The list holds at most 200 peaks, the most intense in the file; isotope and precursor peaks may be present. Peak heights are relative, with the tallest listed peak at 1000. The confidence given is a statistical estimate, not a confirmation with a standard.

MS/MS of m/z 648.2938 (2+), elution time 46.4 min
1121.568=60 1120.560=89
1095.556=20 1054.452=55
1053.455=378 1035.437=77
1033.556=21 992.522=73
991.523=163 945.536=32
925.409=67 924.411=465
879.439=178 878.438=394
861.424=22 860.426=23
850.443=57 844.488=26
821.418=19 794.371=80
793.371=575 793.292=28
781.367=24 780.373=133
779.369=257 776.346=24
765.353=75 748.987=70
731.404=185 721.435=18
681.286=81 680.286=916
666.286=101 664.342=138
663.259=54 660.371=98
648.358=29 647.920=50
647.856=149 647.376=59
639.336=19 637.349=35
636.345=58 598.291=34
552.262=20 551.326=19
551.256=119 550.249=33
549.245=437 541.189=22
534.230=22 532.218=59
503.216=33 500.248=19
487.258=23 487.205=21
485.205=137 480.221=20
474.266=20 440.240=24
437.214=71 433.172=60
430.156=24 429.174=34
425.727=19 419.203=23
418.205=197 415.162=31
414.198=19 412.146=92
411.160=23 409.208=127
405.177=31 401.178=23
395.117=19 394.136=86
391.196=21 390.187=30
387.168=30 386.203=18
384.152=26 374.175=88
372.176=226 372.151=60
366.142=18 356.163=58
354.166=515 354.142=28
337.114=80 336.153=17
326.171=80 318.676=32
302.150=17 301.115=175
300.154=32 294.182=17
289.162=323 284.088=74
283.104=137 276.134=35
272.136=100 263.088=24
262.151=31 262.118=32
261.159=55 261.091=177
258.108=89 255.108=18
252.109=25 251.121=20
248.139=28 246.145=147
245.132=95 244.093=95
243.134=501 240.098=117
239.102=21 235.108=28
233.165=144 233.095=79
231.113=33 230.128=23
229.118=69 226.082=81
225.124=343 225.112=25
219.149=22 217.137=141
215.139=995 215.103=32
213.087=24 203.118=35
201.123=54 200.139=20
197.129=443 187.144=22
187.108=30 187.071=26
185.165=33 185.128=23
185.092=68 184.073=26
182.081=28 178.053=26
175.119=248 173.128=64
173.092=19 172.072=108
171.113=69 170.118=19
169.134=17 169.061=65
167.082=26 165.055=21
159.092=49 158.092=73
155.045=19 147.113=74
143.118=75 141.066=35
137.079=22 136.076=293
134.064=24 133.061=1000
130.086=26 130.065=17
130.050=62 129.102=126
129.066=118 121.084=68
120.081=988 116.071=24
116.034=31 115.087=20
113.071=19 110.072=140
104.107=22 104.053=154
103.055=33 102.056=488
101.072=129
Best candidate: ELEMLMMENR (secure)
PTMs: none | Elemental formula: C52H90N14O18S3 | Precursor neutral mass: 1294.573 Da | Order not shown by the fragments: E1-L2
Matched peaks:
102.06,a_1
104.05,Imm-M
158.09,y_1-NH3
175.12,y_1
215.14,a_2
217.14,int(ML-CO)
225.12,b_2-H2O
226.08,int(EN-H2O)
233.10,int(EM-CO)
243.13,b_2
244.09,int(EN)
245.13,int(ML)
261.09,int(EM)
263.09,int(MM)
272.14,y_2-NH3
289.16,y_2
354.17,b_3-H2O
356.16,int(LEM-H2O)
372.18,b_3
374.18,int(LEM)
401.18,y_3-NH3
418.21,y_3
485.21,b_4-H2O
487.26,int(LEML)
503.22,b_4
532.22,y_4-NH3
549.25,y_4
550.25,y_4 M+1
598.29,b_5-H2O
663.26,y_5-NH3
680.29,y_5
681.29,y_5 M+1
776.35,y_6-NH3
793.37,y_6
794.37,y_6 M+1
924.41,y_7
925.41,y_7 M+1
1035.44,y_8-H2O
1053.46,y_8
1054.45,y_8 M+1

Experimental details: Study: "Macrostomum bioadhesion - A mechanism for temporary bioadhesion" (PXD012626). Sample organism: Macrostomum lignano. Conditions of this sample: strain: DV1; material: tail tissue; extract: deglycosylated. Digest: trypsin. Fragmentation by HCD; spectra measured on Q Exactive.